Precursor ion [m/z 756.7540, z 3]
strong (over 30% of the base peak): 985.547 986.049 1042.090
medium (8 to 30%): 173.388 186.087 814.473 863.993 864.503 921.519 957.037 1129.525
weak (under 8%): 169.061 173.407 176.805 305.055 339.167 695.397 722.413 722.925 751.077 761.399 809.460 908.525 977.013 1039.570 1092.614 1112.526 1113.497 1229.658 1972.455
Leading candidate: ANLGADVLATLHNSFLLTNKR
Confidence: 90%
Modified residues: none
Elemental formula: C100H166N30O30
Precursor error: +0.7 ppm
Bond coverage: 9 of 20
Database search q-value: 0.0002
Species: Ferrimicrobium acidiphilum
Measured neutral mass: 2267.240 Da
Stretches of unproven order: A1-N2, L8-A9, T10-L11, N13-R21
Fragment ions: {"169.061": "b2-NH3", "186.087": "b2", "339.167": "b4-NH3", "722.413": "y12 2+", "751.077": "parent-NH3 3+", "814.473": "y14 2+", "863.993": "y15 2+", "864.503": "y15 2+ isotope", "921.519": "y16 2+", "957.037": "y17 2+", "977.013": "y18-NH3 2+", "985.547": "y18 2+", "986.049": "y18 2+ isotope", "1039.570": "b11", "1042.090": "y19 2+", "1092.614": "y9", "1229.658": "y10"}

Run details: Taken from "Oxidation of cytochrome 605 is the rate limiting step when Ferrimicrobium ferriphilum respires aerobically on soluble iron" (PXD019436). The biological material was derived from Ferrimicrobium acidiphilum DSM 19497. Recorded for this sample: run type: fraction series; strain: DSM 19497; material: cells; fraction: basic reverse phase fraction 07. The enzyme used for digestion was trypsin. Instrument: Orbitrap Fusion (fragmentation by HCD).